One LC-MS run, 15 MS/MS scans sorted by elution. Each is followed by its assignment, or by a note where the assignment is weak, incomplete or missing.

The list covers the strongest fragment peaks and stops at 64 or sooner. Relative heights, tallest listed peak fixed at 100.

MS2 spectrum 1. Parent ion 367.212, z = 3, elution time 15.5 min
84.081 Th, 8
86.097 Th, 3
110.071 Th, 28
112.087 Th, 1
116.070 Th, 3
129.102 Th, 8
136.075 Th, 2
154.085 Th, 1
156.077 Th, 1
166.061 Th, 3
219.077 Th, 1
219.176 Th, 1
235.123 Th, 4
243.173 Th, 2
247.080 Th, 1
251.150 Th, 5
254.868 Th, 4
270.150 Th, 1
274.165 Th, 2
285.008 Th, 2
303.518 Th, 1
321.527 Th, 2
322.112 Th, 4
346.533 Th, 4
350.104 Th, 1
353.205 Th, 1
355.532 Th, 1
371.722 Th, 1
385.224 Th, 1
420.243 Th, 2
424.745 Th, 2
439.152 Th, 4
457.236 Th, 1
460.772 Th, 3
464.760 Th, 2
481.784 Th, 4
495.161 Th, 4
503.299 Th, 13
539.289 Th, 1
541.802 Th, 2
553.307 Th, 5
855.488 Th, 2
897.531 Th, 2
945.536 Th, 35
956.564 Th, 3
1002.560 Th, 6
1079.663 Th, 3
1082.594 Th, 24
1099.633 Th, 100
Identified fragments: y1 +P at 116.070 | y5 at 553.307 | y8^2 +PRR at 481.784 | y8^3 at 321.527 | b2 +HP at 235.123 | b4^2 +RR at 274.165 | b7 +PPR at 897.531 | y7-17^2 at 424.745 | y8-17 at 945.536 | imm H at 110.071 | imm R-17 at 112.087
Possible peptides: {"HPRRPPRSP": "probable"}
Backbone bonds with an ion: 5 of 8
Residues the ladder does not order: P5-R7

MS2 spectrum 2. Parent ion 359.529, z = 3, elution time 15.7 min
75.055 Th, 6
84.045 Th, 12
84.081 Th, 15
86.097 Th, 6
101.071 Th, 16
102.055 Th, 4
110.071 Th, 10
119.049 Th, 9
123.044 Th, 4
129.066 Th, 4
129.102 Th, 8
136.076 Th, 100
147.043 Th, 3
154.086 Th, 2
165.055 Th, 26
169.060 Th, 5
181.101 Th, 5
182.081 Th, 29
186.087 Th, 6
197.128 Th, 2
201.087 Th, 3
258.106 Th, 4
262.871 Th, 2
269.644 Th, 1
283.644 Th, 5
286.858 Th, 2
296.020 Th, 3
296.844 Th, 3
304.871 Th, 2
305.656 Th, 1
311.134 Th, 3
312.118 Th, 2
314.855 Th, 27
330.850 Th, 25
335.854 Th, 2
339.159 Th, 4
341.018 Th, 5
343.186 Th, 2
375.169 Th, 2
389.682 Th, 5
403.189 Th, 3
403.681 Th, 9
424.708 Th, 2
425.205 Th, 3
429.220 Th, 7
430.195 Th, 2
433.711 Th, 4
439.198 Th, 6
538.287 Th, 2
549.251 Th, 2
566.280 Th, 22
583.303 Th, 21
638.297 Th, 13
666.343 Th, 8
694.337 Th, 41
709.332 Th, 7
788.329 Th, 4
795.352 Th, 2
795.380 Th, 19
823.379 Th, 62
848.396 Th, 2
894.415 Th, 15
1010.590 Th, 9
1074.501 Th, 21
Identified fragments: -
Possible peptides: not identified
Several fragments fit a peptide of similar m/z: GQSRHQEAY [z=3] - y1 at 182.081 | b2 at 186.087 | b4 at 429.220 | b5 at 566.280 | b6 at 694.337 | b7 at 823.379 | b8 at 894.415

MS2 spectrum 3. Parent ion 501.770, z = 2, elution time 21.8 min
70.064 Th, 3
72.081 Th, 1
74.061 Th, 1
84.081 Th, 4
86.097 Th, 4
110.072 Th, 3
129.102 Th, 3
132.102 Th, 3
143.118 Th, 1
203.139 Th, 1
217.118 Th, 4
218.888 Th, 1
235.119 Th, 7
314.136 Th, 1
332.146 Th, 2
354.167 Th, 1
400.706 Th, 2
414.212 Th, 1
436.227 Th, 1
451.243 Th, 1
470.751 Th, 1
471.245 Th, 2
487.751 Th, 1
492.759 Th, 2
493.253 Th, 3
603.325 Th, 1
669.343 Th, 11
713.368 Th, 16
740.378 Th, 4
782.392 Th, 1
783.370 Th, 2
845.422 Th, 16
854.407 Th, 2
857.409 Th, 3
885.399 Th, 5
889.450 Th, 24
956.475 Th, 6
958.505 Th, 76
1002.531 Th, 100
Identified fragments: -
Possible peptides: no reliable match

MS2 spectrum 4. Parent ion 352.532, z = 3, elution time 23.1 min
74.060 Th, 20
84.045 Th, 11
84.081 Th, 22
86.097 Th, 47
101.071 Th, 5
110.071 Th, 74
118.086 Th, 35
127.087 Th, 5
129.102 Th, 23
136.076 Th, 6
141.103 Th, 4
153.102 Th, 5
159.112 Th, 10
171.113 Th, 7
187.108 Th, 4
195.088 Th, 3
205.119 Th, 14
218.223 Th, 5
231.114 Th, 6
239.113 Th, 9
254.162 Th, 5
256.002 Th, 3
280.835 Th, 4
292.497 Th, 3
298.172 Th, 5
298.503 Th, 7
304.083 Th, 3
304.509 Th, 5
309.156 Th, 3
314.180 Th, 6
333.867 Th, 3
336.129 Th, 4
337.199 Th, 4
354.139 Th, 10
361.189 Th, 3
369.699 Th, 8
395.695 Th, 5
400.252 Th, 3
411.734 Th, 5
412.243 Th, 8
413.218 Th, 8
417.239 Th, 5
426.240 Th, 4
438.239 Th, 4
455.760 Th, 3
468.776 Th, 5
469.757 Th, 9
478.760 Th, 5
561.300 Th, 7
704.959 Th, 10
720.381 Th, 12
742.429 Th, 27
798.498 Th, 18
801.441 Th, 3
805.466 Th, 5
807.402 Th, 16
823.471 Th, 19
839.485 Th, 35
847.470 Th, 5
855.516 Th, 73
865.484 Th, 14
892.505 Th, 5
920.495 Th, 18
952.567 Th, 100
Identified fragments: y1 +V at 118.086 | y2 +S at 205.119 | b2 +HT at 239.113 | b3 +D at 354.139 | b6^2 +KKQ at 369.699 | b7^2 +I at 426.240 | b8^2 +S at 469.757 | y2-18 at 187.108 | b3-18 at 336.129 | b6-18 at 720.381 | b6-17^2 at 361.189 | b7-18^2 at 417.239 | b8-18 at 920.495 | imm T at 74.060 | imm Q-17 at 84.045 | imm K-17 at 84.081 | imm L/I at 86.097 | imm Q at 101.071 | imm H at 110.071
Possible peptides: {"HTDKKQISV": "probable"}
Backbone bonds with an ion: 5 of 8
Residues the ladder does not order: H1-T2, K4-Q6

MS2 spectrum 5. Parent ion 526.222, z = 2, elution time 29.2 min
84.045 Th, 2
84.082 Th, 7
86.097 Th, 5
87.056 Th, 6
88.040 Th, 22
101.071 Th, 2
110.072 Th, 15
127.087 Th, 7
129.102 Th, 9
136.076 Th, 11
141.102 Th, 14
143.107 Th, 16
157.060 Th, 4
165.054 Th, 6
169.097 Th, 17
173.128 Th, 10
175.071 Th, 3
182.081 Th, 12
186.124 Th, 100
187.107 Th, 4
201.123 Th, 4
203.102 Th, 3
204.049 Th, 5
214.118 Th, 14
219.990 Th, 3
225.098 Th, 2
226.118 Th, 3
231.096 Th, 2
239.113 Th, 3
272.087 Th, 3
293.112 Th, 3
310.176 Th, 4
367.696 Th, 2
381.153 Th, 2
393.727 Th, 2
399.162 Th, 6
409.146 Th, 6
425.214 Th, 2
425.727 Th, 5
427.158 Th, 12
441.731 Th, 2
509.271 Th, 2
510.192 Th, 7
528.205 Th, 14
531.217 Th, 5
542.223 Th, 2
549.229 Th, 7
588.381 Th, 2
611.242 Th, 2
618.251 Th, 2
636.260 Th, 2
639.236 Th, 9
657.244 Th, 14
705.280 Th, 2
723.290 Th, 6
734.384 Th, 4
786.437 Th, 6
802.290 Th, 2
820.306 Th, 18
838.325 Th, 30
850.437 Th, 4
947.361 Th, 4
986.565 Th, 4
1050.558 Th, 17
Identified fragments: y1 +Y at 182.081 | y4 +HTE at 549.229 | y5 +S at 636.260 | y6 +S at 723.290 | y7 +D at 838.325 | b2 +NV at 214.118 | y2-18 at 293.112 | y4-18 at 531.217 | y5-18 at 618.251 | y6-18 at 705.280 | y7-18 at 820.306 | a1 at 87.056 | a2 at 186.124 | int. SS-18 at 157.060 | int. SS at 175.071 | int. TE-28 at 203.102 | int. SH at 225.098 | int. TE at 231.096 | int. HT at 239.113 | int. DSSH at 427.158 | imm E-18 at 84.045 | imm D at 88.040 | imm H at 110.072 | imm Y at 136.076
Possible peptides: {"NVDSSHTEY": "confident"}
Backbone bonds with an ion: 5 of 8
Residues the ladder does not order: N1-V2, H6-E8

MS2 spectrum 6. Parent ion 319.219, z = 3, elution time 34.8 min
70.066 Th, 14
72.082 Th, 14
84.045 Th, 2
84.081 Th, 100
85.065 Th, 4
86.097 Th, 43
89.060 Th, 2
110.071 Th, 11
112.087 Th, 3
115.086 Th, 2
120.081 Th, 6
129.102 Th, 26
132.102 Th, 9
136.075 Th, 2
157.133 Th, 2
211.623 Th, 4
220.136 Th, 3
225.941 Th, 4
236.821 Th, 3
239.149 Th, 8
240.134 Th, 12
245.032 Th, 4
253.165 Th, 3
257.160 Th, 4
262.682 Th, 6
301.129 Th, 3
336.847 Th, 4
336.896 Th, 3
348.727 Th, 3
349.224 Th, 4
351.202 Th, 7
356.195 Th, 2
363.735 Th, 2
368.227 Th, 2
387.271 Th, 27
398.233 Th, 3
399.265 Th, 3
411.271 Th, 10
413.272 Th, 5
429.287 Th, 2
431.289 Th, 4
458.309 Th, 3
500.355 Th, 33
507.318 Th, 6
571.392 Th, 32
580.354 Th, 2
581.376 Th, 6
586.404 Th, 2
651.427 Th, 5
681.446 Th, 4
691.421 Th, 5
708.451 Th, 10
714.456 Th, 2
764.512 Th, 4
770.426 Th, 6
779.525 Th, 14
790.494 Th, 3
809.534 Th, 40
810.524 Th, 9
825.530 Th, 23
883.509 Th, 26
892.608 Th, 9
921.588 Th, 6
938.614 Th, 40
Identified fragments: y1 +L at 132.102 | y3 +RV at 387.271 | y4 +L at 500.355 | y5 +A at 571.392 | b2 +KQ at 257.160 | y7-17 at 810.524 | b2-18 at 239.149 | b2-17 at 240.134 | b2-18^2 at 120.081 | b3-17 at 368.227 | b4-17^2 at 220.136 | b6-17 at 708.451 | imm V at 72.082 | imm Q-17 at 84.045 | imm K-17 at 84.081 | imm L/I at 86.097 | imm R-17 at 112.087
Possible peptides: {"KQKALRVL": "confident"}
Backbone bonds with an ion: 5 of 7
Residues the ladder does not order: K1-Q2, R6-V7

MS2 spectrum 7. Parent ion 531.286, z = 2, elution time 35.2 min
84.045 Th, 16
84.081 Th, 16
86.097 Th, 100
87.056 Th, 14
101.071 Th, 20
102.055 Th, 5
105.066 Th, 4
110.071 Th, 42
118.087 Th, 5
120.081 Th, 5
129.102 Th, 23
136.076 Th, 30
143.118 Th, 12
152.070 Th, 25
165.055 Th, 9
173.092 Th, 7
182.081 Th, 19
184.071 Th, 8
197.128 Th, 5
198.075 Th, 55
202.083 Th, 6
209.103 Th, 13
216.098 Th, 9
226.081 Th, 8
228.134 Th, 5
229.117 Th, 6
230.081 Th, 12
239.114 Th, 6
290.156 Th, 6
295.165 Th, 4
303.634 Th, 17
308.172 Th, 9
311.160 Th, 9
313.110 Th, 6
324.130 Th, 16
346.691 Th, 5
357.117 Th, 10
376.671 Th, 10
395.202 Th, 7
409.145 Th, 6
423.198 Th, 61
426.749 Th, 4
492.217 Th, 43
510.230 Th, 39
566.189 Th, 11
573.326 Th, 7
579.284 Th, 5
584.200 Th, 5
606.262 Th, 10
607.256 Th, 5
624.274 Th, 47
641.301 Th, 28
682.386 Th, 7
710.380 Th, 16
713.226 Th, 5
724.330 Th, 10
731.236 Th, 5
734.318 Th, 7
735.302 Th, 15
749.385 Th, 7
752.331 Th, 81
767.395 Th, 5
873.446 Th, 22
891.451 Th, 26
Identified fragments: y1 +Y at 182.081 | y2 +L at 295.165 | y7 at 891.451 | b3 +AVH at 308.172 | y7-18 at 873.446 | a2 at 143.118 | imm E-18 at 84.045 | imm K-17 at 84.081 | imm L/I at 86.097 | imm E at 102.055 | imm H at 110.071 | imm Y at 136.076
Possible peptides: {"AVHTTKELY": "likely"}

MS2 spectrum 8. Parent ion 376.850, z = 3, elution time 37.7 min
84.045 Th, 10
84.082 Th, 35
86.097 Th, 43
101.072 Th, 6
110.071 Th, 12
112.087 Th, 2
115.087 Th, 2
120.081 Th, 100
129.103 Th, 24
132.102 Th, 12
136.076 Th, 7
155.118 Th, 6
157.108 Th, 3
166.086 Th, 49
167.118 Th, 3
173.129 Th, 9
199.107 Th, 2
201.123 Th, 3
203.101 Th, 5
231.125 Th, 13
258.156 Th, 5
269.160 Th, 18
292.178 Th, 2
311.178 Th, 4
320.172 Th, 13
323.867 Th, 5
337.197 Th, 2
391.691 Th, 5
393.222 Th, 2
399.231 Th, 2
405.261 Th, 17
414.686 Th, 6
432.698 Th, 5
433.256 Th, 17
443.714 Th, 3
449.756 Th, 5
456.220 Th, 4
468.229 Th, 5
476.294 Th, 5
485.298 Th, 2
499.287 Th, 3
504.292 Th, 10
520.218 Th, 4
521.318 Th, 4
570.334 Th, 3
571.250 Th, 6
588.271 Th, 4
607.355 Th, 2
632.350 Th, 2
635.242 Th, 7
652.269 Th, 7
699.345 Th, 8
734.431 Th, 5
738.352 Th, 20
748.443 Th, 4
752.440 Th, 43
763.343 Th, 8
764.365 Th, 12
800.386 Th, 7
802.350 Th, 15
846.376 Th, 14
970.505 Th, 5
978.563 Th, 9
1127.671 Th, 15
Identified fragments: y1 +F at 166.086 | b2 +RT at 258.156 | b3^2 +M[Oxidation] at 203.101 | b4 +D at 520.218 | b5 +D at 635.242 | b6 +K at 763.343 | b7^2 +T at 432.698 | y4-18 at 476.294 | b4-64 at 456.220 | b5-64 at 571.250 | b6-64 at 699.345 | b7-64 at 800.386 | b7-18 at 846.376 | imm K-17 at 84.082 | imm R-17 at 112.087 | imm F at 120.081
Possible peptides: {"RTM[Oxidation]DDKTVF": "confident"}
Backbone bonds with an ion: 7 of 8
Residues the ladder does not order: R1-T2

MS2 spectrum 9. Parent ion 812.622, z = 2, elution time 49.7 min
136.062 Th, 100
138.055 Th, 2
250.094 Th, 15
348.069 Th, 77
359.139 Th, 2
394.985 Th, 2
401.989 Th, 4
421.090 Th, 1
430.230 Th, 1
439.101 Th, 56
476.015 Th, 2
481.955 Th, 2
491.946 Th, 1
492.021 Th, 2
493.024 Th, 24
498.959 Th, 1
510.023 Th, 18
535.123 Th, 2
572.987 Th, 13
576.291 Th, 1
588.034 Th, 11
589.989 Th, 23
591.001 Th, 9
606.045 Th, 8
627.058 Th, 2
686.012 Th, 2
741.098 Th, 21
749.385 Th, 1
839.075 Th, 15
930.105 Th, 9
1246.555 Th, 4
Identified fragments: -
Possible peptides: unknown

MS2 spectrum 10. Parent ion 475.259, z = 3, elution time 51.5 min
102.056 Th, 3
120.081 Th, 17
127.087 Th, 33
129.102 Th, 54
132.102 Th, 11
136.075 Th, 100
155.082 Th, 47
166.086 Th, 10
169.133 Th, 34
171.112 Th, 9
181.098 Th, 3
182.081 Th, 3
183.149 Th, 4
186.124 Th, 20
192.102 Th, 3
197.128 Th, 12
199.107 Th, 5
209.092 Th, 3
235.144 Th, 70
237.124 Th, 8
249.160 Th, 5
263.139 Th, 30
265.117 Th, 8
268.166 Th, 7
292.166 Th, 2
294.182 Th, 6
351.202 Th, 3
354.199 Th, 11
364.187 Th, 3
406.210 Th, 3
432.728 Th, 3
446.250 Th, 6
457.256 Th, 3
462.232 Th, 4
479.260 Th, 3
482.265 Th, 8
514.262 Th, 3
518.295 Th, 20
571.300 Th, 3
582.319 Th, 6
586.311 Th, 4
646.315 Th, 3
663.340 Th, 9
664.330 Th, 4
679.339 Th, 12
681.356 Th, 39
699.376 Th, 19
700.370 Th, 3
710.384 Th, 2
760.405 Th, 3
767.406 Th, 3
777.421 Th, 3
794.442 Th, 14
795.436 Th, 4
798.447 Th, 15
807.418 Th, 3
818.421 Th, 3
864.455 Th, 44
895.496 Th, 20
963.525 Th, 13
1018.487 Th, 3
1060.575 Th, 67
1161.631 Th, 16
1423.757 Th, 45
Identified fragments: y1 +F at 166.086 | y2 +K at 294.182 | y3 +G at 351.202 | y4 +Q at 479.260 | y6 +AE at 679.339 | y8 +GK at 864.455 | y8^2 at 432.728 | y9 +V at 963.525 | y9^2 at 482.265 | y10 +P at 1060.575 | y10^3 at 354.199 | y11 +T at 1161.631 | b2 +VY at 263.139 | b3 +T at 364.187 | y4-17 at 462.232 | b8-18 at 798.447 | a2 at 235.144 | precursor at 1423.757 | int. PV-28 at 169.133 | int. TP-28 at 171.112 | int. TP-18 at 181.098 | int. GK at 186.124 | int. PV at 197.128 | int. TP at 199.107 | int. YT-28 at 237.124 | int. YT at 265.117 | int. PVGKAE at 582.319 | imm E at 102.056 | imm F at 120.081 | imm Y at 136.075
Possible peptides: {"VYTPVGKAEQGKF": "confident"}
Backbone bonds with an ion: 9 of 12
Residues the ladder does not order: V1-Y2, G6-K7, A8-E9

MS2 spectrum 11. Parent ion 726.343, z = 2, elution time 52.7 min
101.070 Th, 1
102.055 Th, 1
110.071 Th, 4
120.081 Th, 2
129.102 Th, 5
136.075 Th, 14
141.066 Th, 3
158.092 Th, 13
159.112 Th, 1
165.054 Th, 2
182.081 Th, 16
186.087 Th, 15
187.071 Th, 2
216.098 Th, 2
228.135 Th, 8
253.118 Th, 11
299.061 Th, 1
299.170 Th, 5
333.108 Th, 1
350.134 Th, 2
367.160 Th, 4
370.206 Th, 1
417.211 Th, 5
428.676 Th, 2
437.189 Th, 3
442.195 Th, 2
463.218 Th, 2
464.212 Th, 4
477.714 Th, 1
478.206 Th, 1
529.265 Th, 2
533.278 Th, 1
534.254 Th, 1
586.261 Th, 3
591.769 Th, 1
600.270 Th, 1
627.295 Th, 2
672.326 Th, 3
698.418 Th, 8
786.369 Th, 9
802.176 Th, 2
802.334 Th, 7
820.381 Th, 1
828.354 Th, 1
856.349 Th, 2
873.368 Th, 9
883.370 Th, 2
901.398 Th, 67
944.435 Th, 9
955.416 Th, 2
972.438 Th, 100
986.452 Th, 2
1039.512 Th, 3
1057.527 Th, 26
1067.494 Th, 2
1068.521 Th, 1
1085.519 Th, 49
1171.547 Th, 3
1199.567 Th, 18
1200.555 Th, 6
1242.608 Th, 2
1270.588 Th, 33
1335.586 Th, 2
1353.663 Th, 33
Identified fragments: y1 +Y at 182.081 | y2 +A at 253.118 | y3 +N at 367.160 | b6 at 672.326 | b7 +N at 786.369 | b8 +D at 901.398 | b9 +A at 972.438 | b10 +L at 1085.519 | b11 +N at 1199.567 | b12 +A at 1270.588 | y3-17 at 350.134 | y4-17 at 463.218 | y5-17 at 534.254 | y12-17 at 1335.586 | b8-18^2 at 442.195 | b9-17 at 955.416 | b9-18^2 at 477.714 | b9-17^2 at 478.206 | b10-18 at 1067.494 | b11-17^2 at 591.769 | b12-17^2 at 627.295 | a2 at 159.112 | a9 at 944.435 | a10 at 1057.527 | a12 at 1242.608 | int. AN-28 at 158.092 | int. AN at 186.087 | int. DA at 187.071 | int. LN at 228.135 | int. ALN at 299.170 | int. ALNA at 370.206 | imm E at 102.055 | imm Y at 136.075
Possible peptides: {"VSEREANDALNAY": "confident"}
Backbone bonds with an ion: 7 of 12
Residues the ladder does not order: V1-A6

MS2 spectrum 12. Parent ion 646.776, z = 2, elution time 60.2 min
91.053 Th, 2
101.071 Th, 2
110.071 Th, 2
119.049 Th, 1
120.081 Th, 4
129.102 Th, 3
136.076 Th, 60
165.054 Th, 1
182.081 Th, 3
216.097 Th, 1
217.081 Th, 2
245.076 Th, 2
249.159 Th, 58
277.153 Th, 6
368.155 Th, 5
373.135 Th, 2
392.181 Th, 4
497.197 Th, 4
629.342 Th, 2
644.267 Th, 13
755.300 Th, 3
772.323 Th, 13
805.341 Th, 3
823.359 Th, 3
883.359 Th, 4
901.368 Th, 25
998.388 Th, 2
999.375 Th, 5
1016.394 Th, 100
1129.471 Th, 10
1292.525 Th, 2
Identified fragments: -
Possible peptides: not identified

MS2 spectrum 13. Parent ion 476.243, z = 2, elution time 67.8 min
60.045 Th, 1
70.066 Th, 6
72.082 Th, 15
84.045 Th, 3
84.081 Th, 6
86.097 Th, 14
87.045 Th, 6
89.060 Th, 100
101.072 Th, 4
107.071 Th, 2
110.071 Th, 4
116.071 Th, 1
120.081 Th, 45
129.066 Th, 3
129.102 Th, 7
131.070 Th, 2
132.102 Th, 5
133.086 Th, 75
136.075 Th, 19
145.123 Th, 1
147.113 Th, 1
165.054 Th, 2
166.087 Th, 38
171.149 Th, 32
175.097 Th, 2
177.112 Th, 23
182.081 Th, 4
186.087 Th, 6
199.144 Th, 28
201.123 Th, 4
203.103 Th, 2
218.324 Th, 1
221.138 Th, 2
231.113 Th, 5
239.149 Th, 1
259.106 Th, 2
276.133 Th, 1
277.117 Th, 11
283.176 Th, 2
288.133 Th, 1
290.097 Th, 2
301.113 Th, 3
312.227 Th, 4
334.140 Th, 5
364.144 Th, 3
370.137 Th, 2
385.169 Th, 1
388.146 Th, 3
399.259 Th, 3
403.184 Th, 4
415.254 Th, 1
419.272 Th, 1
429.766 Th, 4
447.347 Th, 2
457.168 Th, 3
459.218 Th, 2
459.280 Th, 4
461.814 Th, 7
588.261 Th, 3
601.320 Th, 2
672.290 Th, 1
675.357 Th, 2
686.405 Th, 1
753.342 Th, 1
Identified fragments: y1 +F at 166.087 | y7 at 753.342 | b2 +VV at 199.144 | b3 +I at 312.227 | b4 +S at 399.259 | b6 +SD at 601.320 | y2-18 at 276.133 | y2-17 at 277.117 | y3-17 at 334.140 | a2 at 171.149 | int. SSD at 290.097 | int. DGQ at 301.113 | int. SDGQ at 388.146 | int. ISSD at 403.184 | imm S at 60.045 | imm V at 72.082 | imm Q-17 at 84.045 | imm L/I at 86.097 | imm Q at 101.072 | imm F at 120.081
Possible peptides: {"VVISSDGQF": "likely"}

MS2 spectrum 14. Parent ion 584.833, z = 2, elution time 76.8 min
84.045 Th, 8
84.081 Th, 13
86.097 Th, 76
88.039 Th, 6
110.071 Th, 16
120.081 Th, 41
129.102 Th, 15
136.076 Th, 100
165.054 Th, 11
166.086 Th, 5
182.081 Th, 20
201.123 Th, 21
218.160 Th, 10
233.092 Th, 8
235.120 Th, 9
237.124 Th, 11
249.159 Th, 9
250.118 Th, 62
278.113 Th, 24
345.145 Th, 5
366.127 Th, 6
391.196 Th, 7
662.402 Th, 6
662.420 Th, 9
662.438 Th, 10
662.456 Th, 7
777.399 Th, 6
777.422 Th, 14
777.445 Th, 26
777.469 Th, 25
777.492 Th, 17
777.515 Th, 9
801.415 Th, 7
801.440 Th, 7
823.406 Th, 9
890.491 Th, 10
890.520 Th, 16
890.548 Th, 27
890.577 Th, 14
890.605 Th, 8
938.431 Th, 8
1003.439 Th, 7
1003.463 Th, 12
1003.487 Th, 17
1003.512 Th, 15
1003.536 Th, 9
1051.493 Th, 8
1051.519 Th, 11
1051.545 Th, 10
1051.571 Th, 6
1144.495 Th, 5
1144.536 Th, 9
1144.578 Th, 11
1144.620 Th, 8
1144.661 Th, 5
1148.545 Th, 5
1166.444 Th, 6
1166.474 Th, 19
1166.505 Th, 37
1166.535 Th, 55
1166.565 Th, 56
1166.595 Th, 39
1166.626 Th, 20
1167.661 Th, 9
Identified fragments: -
Possible peptides: no confident match

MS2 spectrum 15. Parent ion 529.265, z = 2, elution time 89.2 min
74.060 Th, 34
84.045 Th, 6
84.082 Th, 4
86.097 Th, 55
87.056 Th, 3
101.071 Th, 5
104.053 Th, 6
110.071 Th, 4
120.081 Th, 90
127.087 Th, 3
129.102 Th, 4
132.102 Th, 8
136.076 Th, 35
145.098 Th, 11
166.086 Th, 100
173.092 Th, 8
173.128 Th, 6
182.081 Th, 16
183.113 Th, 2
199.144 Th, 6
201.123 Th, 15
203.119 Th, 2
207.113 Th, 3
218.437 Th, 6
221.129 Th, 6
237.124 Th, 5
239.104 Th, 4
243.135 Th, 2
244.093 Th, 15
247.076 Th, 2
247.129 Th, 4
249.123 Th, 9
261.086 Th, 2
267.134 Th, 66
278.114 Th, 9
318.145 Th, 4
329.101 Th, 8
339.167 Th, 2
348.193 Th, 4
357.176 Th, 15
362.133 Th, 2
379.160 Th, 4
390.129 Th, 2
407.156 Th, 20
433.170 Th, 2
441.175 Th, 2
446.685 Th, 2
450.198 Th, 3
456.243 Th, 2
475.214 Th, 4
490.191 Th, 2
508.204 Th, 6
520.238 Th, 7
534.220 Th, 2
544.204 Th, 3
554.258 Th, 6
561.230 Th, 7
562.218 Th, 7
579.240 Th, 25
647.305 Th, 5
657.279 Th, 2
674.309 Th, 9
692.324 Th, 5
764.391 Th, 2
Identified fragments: y1 +F at 166.086 | y2 +T at 267.134 | b2 +AT at 173.092 | b4 +YN at 450.198 | b5 +E at 579.240 | b6 +I at 692.324 | y2-18 at 249.123 | y3-18 at 348.193 | b3-18 at 318.145 | b4-17 at 433.170 | b5-18 at 561.230 | b5-17 at 562.218 | b6-18 at 674.309 | a2 at 145.098 | int. VT-28 at 173.128 | int. VT-18 at 183.113 | int. VT at 201.123 | int. EI at 243.135 | int. NE at 244.093 | int. YN at 278.114 | int. NEI-18 at 339.167 | int. NEI at 357.176 | int. TYN at 379.160 | int. YNE at 407.156 | int. NEIV at 456.243 | int. TYNE at 508.204 | int. YNEI at 520.238 | imm T at 74.060 | imm E-18 at 84.045 | imm L/I at 86.097 | imm N at 87.056 | imm F at 120.081 | imm Y at 136.076
Possible peptides: {"ATYNEIVTF": "probable"}
Backbone bonds with an ion: 6 of 8
Residues the ladder does not order: A1-T2, Y3-N4

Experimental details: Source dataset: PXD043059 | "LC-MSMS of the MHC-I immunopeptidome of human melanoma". The sample is from Homo sapiens. The study maps the MHC class I immunopeptidome of human melanoma to identify tumor antigens for immunotherapy. HLA class I-bound peptides were immunopurified and sequenced by LC-MS/MS, and the peptides were identified against sample-specific databases built from RNA-sequencing. The deposited runs come from several melanoma samples (cell lines or tumor tissues), each injected once or twice, with no treatment groups. Recorded for this sample: extract: MHC class I immunoprecipitated peptides. The peptides were not produced by a protease digestion step. Recorded on orbitrap.